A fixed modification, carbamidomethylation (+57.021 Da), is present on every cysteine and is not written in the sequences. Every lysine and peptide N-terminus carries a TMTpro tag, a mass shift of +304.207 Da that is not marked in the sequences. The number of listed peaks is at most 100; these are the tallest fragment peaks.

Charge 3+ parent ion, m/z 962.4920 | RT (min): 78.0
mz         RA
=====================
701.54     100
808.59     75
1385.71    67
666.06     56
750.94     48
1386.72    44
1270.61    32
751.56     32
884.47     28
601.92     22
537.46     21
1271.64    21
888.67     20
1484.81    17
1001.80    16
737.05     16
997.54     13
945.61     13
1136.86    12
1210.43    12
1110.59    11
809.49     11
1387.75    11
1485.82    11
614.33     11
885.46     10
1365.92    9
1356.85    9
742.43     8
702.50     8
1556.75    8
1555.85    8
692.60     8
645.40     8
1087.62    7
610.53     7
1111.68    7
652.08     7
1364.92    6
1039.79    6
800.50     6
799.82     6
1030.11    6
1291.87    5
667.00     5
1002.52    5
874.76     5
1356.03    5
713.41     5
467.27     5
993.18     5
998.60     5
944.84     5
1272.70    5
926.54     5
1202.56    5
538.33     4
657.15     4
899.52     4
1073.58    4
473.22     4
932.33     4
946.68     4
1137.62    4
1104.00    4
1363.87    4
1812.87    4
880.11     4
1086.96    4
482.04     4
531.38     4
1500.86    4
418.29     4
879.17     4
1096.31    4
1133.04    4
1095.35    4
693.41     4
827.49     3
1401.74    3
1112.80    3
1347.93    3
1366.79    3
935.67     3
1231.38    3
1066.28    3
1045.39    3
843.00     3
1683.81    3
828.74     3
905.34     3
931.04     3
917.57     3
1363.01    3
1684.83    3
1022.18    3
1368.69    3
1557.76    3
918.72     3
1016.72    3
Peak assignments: 467.27 = y3+, 614.33 = y4+, 713.41 = y5+, 827.49 = y6+, 884.47 = y7+, 997.54 = y8+, 1110.59 = y9+, 1270.61 = y10+, 1385.71 = y11+, 1484.81 = y12+, 1555.85 = y13+, 1683.81 = y14+, 1812.87 = y15+, 418.29 = b1+, 531.38 = b2+, 645.40 = b3+, 945.61 = b5+, 1073.58 = b6+, 537.46 = b6++, 601.92 = b7++, 666.06 = b8++, 1401.74 = b9+, 701.54 = b9++, 1500.86 = b10+, 750.94 = b10++, 888.67 = b12++, 1001.80 = b14++, 1030.11 = b15++, 1136.86 = b17++, 1210.43 = b18++, 1291.87 = b19++, 1368.69 = y11-NH3+, 808.59 = b11++ or b4+, 885.46 = y7+ iso1, 946.68 = b5+ iso1, 998.60 = y8+ iso1, 1111.68 = y9+ iso1, 1271.64 = y10+ iso1, 1386.72 = y11+ iso1, 1485.82 = y12+ iso1, 1556.75 = y13+ iso1, 1684.83 = y14+ iso1
Interpretation: LINYHQEQAVN(deam)CLLGNVFYER
P(correct): 98%
Runners-up: n/a
Elemental formula: C123[13C]7H198N32[15N]2O38S | Theoretical neutral mass: 2884.4503 Da | Mass error: +1.4 ppm | Share of listed intensity explained: 70% | Bond coverage: 18 of 20 | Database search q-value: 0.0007 | Taxon: Homo sapiens | Observed mass: 2884.454 Da

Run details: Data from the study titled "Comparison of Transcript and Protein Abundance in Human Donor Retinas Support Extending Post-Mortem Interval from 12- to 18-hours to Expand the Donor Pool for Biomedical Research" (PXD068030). Source organism: Homo sapiens. Recorded for this sample: material: retina (macular punch inferior to fovea); mixed in multiplex: post-mortem interval 12 h and 18 h, 7 donors; fraction: high pH fraction 29% acetonitrile. The peptides come from proteins digested with trypsin. The instrument was Orbitrap Eclipse, and the fragmentation method was CID. Fragment masses are of low resolution, good to about 0.5 m/z.